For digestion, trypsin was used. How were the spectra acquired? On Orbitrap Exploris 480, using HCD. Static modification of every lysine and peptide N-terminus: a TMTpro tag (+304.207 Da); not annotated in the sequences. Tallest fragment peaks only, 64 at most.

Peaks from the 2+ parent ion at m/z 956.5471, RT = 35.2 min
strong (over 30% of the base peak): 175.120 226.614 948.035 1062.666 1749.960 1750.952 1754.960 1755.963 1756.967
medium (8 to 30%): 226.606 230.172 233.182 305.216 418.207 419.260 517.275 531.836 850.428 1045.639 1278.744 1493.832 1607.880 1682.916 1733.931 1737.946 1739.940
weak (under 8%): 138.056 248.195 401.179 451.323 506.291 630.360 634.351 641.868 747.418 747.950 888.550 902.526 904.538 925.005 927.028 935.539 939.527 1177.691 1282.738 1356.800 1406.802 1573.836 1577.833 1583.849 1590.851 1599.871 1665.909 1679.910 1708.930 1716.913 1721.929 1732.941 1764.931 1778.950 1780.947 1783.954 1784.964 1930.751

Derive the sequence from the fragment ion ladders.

The precursor at m/z 956.5471 with charge 2+ has a neutral mass of 1911.080 Da.

y fragments, read from the C-terminus, starting with one water and one proton (19.018):
y1 175.120: +156.102 = R
y3 418.207: +243.087 = perhaps D + Q, or E + N, or G + W (order unknown)
y4 517.275: +99.068 = V
y5 630.360: +113.085 = L/I
y6 1062.666: +432.306 = K(+304.21)
y7 1177.691: +115.025 = D
y8 1278.744: +101.053 = T
y9 1406.802: +128.058 = Q
y10 1493.832: +87.030 = S
Last y -> MH+ (whole peptide): 418.25 = N with the terminal +304.21

b series | from N-terminus | start H+ (1.007):
b1 419.260: +418.253 = N with the terminal +304.21
b2 506.291: +87.031 = S
b3 634.351: +128.060 = Q
b5 850.428: +216.077 = perhaps C + L/I, or D + T, or E + S (order unknown)
b6 1282.738: +432.310 = K(+304.21)

These steps get as far as NSQTDKLV{243.087}R, leaving the gaps open. I and L are not distinguished.

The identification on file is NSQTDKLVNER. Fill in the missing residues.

243.087: NE, 243.086 by calculation
The peptide's calculated mass is 1911.067 Da.

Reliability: very high
Annotated peaks: y6 at 1062.666 | y1 at 175.120 | precursor-NH3^2+ at 948.035 | b5 at 850.428 | y6^2+ at 531.836 | b1 at 419.260 | y3 at 418.207 | y8 at 1278.744 | cleaved tag at 305.216 | y4 at 517.275 | y10 at 1493.832 | y6-NH3 at 1045.639 | y10^2+ at 747.418 | y9 at 1406.802 | y3-NH3 at 401.179 | y5 at 630.360 | b3 at 634.351 | b6 at 1282.738 | b6^2+ at 641.868 | b2 at 506.291 | y7 at 1177.691 | b8^2+ at 747.950